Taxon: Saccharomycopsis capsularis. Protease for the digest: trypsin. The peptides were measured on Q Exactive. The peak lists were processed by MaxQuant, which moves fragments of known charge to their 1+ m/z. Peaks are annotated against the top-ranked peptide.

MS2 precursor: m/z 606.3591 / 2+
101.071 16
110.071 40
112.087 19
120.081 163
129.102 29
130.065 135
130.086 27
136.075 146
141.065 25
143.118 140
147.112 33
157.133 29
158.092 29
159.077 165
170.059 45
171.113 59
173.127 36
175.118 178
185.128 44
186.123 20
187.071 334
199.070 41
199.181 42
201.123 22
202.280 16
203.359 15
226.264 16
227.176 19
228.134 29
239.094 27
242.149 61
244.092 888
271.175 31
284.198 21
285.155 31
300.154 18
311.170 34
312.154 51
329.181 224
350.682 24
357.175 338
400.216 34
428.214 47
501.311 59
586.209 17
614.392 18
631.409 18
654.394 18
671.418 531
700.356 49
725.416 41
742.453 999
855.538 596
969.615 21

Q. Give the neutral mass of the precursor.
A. From (m/z − 1.00728) × 2 we get 1210.704 Da.

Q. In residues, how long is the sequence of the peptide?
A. It contains 12 residues.

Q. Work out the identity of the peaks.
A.
175.118 y1 +R
501.311 y4 +NVL
614.392 y5 +L
671.418 y6 +G
742.453 y7 +A
855.538 y8 +I
187.071 b2 +DA
244.092 b3 +G
357.175 b4 +L
158.092 y1-17
271.175 y2-17
654.394 y6-17
159.077 a2
329.181 a4
143.118 int(GL-28)
157.133 int(IA-28)
171.113 int(GL)
185.128 int(IA)
199.181 int(LI-28)
227.176 int(LI)
228.134 int(LN)
242.149 int(AGL)
284.198 int(GLI)
285.155 int(GLN)
112.087 R-17 immonium

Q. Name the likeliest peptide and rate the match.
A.
- DAGLIAGLNVLR, 99%

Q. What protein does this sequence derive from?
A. Heat shock protein 70 (DASC09_056250, A0AAV5QUU3, Saccharomycopsis crataegensis), residues 160 to 171; it is shared, with other genes numbering 2.

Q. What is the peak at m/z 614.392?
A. The peak at m/z 614.392 is the ion y5, which here means the last 5 residues (LNVLR), charge 1+.

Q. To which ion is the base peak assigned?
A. The ion observed at m/z 742.453 is y7. It represents the last 7 residues (AGLNVLR), charge 1+.

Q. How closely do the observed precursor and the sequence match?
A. The error is +0.2 ppm relative to the theoretical m/z of 606.3590.